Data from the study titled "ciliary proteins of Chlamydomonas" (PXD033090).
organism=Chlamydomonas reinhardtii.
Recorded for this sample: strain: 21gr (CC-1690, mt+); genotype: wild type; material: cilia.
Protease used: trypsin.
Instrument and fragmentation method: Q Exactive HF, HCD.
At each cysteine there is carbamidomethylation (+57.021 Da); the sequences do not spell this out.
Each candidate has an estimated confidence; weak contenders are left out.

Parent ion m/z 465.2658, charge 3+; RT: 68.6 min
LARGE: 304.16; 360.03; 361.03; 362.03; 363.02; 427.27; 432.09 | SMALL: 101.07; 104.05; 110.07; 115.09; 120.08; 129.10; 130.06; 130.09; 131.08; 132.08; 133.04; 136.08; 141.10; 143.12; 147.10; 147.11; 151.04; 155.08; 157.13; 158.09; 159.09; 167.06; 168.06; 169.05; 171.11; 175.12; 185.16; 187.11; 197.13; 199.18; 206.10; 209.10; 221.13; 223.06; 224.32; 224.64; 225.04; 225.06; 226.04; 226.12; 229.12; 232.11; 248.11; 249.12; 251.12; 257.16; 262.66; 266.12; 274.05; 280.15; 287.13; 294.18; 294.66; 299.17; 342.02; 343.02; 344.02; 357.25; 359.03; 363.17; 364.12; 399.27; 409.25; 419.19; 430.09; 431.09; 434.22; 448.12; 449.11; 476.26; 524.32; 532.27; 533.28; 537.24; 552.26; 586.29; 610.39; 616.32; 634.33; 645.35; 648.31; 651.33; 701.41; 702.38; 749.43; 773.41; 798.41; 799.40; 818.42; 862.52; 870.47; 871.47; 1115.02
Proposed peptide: KLGAGPPAGLLDER
Probability correct: 99%
Mods: none | Elemental formula: C61H104N18O19 | Calculated monoisotopic mass: 1392.7725 Da | Precursor error: +2.2 ppm | Bond coverage: 9 of 13 | Observed mass: 1392.776 Da
Labelled peaks: {"y1": 175.12, "y2": 304.16, "y3": 419.19, "y4": 532.27, "y5": 645.35, "y6": 702.38, "y7": 773.41, "y8": 870.47, "b5": 427.27, "b6": 524.32, "b6²⁺": 262.66, "b9": 749.43, "b10": 862.52, "y1-NH3": 158.09, "y2-NH3": 287.13, "b3-H2O²⁺": 141.10, "b5-H2O": 409.25, "a5": 399.27, "int. AGP": 226.12, "int. LGAG": 299.17}